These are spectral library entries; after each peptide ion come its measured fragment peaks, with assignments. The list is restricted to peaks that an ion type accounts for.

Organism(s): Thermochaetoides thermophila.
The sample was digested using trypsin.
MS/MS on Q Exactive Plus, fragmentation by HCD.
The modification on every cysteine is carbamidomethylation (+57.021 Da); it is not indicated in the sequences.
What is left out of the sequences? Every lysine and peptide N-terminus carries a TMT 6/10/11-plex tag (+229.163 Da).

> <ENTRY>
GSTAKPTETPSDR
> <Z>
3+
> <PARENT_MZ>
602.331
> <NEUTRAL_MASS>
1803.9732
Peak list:
112.09 0.050 = imm R-NH3
158.09 0.058 = y1-NH3
175.12 0.826 = y1
230.17 0.321 = intact tag
273.12 0.057 = y2-NH3
287.19 0.041 = b1
290.15 0.026 = y2
300.12 0.025 = internal-PSD
346.23 0.028 = a2
374.22 0.053 = b2
447.28 0.024 = a3
452.29 0.615 = b5++
457.20 0.136 = y4-NH3
474.23 0.112 = y4
475.27 0.065 = b3
546.31 0.092 = b4
551.34 0.068 = b7++
575.28 0.306 = y5
596.33 0.341 = prec-H2O+++
615.86 0.627 = b8++
630.34 0.060 = y9++
657.38 0.070 = b9-H2O++
665.87 0.096 = y10++
666.38 0.477 = b9++
704.32 0.044 = y6
716.39 0.043 = y11++
758.43 0.126 = b11++
759.90 0.024 = y12++
760.41 0.039 = y12++ iso1
805.37 0.034 = y7
806.93 0.076 = b12-H2O++
815.94 1.000 = b12++
885.40 0.038 = y8-NH3
902.42 0.521 = y8
903.56 0.041 = b5
P(correct): 99%